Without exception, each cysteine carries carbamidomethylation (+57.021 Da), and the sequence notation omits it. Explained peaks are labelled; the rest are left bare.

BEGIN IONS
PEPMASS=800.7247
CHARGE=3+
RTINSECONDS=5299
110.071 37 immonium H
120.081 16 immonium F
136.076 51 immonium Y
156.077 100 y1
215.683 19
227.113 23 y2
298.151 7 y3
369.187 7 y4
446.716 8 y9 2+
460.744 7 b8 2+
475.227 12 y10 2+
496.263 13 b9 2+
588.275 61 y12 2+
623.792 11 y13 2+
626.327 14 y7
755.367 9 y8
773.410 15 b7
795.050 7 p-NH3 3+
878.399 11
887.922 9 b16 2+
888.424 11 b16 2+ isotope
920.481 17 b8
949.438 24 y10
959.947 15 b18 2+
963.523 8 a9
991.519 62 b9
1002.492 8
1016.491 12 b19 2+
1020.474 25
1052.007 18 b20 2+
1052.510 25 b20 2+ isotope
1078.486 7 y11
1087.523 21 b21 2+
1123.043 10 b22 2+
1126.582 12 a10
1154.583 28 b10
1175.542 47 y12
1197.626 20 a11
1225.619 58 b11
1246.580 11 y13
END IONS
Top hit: LREISSSFAYAPEGHESGLAAAH (0.99)
PTMs: none
Molecular formula: C105H158N30O35
Monoisotopic mass: 2399.1506 Da
Precursor error: +0.7 ppm
Explained intensity: 93%
Bonds covered: 15 of 22
Observed mass: 2399.152 Da

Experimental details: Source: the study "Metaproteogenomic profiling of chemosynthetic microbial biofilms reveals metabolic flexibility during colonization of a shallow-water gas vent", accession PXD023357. Digestion was done with trypsin.